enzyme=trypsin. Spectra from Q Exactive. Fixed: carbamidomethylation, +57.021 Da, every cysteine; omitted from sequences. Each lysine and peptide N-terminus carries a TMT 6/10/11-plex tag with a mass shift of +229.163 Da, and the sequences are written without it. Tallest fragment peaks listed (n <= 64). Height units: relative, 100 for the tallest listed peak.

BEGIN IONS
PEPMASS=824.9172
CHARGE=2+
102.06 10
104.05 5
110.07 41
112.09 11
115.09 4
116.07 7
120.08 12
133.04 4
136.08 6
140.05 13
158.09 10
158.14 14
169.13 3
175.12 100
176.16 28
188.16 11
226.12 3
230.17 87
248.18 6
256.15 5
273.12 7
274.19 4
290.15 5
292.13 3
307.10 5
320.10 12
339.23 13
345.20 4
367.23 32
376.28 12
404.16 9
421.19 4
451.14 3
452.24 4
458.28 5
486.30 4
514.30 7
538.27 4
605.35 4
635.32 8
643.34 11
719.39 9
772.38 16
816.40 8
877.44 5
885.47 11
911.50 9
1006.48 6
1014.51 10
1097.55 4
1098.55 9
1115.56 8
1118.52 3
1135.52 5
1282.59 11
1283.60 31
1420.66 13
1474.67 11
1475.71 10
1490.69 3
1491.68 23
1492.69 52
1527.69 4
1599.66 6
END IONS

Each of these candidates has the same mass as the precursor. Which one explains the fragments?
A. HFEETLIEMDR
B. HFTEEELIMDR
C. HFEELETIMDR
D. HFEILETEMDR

Answer: C

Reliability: firm, 99%
Interpreted peaks: 102.06 is imm(E) | 104.05 is imm(M) | 110.07 is imm(H) | 112.09 is imm(R-NH3) | 120.08 is imm(F) | 158.09 is y1-NH3 | 175.12 is y1 | 230.17 is tag ion | 273.12 is y2-NH3 | 290.15 is y2 | 339.23 is a1 | 367.23 is b1 | 404.16 is y3-NH3 | 421.19 is y3 | 486.30 is a2 | 514.30 is b2 | 635.32 is y5 | 643.34 is b3 | 772.38 is b4 | 816.40 is prec-NH3++ | 877.44 is y7 | 885.47 is b5 | 1006.48 is y8 | 1014.51 is b6 | 1097.55 is b7-H2O | 1115.56 is b7 | 1135.52 is y9 | 1282.59 is y10